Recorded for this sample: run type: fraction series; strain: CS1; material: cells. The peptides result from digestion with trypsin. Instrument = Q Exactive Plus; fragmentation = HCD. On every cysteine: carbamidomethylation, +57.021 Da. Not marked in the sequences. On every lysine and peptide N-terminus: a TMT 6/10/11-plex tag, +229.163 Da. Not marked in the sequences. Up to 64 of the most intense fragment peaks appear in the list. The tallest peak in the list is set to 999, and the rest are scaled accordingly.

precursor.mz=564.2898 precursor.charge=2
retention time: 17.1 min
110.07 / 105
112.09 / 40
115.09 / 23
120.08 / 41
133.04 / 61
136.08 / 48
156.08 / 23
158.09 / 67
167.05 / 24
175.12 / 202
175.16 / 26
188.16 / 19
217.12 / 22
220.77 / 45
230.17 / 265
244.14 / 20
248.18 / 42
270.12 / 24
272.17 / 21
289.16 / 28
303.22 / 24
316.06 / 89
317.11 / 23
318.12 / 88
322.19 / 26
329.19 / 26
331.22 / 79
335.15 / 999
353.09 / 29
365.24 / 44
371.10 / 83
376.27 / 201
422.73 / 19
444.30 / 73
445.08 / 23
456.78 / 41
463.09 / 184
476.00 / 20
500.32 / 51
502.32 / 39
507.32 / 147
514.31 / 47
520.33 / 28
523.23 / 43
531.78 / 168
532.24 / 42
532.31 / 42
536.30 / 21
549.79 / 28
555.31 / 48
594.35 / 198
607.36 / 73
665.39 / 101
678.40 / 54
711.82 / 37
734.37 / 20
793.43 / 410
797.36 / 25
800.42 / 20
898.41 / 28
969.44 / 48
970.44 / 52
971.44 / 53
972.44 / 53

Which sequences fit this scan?
TLYADCR (98%)

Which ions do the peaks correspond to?
112.09: immonium R-NH3; 133.04: immonium C(cam); 136.08: immonium Y; 158.09: y1-NH3; 175.12: y1; 230.17: cleaved tag; 303.22: a1; 318.12: y2-NH3; 331.22: b1; 335.15: y2; 444.30: b2; 607.36: b3; 678.40: b4; 793.43: b5; 797.36: y6